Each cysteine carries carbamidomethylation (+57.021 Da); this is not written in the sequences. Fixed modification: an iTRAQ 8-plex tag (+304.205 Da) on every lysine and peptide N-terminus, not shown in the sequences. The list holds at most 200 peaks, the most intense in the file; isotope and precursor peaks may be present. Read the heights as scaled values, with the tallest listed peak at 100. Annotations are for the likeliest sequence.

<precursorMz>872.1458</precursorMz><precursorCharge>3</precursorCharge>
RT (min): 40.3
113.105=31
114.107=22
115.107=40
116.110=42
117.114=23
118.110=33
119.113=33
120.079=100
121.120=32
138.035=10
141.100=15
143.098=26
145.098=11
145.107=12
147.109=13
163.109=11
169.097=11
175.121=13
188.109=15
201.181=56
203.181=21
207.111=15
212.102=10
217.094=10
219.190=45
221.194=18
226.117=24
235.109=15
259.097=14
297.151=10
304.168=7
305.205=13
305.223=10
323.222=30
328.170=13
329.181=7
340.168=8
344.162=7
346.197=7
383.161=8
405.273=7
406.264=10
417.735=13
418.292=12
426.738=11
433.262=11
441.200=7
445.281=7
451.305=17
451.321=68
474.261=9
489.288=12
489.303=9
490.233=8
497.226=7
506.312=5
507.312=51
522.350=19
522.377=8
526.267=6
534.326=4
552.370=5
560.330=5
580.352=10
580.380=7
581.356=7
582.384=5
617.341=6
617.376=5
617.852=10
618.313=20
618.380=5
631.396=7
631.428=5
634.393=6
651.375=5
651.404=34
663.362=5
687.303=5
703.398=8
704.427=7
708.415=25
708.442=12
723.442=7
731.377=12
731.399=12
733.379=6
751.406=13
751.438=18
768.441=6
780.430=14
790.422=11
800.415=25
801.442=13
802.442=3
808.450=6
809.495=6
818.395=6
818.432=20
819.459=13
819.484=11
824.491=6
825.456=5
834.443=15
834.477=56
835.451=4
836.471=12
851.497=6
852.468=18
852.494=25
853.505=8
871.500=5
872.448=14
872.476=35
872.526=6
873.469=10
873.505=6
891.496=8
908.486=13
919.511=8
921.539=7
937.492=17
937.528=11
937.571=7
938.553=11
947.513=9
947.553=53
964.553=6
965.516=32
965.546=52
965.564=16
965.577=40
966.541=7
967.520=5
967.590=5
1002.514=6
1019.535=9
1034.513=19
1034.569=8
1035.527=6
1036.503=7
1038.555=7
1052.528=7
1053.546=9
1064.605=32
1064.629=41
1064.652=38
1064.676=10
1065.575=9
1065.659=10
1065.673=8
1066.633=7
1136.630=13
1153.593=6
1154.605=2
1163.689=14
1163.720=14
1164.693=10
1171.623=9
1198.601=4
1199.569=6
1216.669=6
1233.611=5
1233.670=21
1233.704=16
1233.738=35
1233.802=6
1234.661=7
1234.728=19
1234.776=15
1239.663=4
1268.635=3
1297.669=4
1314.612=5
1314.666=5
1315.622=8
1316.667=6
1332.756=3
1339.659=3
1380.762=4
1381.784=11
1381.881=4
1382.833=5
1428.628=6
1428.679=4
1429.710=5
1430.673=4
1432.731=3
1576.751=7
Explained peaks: reporter (113.105), reporter (114.107), reporter (115.107), reporter (116.110), reporter (117.114), reporter (118.110), reporter (119.113), reporter (121.120), int(PAG) (226.117), y_4-NH3++ (346.197), b_1 (406.264), y_1 (451.321), b_2-H2O (489.303), b_2 (507.312), y_2 (522.350), y_10++ (617.341), y_3 (651.404), y_18+++ (703.398), y_4 (708.415), b_4 (751.438), y_5-NH3 (819.459), y_14++ (825.456), b_5-H2O (834.477), y_5 (836.471), b_5 (852.468), y_6-H2O (919.511), y_6 (937.528), a_6 (937.571), b_6-H2O (947.553), b_6 (965.564), b_7 (1064.629), y_8 (1065.575), y_9 (1136.630), b_8 (1163.689), b_8 M+1 (1164.693), y_10-NH3 (1216.669), y_10 (1233.670), y_11 (1380.762), b_10 (1381.784)
Possible identities:
- TTPFTLVVAFPAGATQGEAK 0.99
Molecular formula: C106[13C]14H192N28[15N]2O34
Bond coverage: 17 of 19
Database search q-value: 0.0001
Protein: Alpha-xylosidase (Ahy_B05g076405, A0A444Z364)
Residues: 774-793
Species: Arachis hypogaea
Order taken from the database: P3-F4, G13-A14

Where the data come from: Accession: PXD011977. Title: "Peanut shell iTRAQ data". Taxon: Arachis hypogaea. The sample: run type: fraction series; material: shell; extract: high-pH reversed-phase peptide fraction; itraq channels: mixed treatment conditions. Peptides were produced with trypsin as the protease. Which instrument? TripleTOF 5600.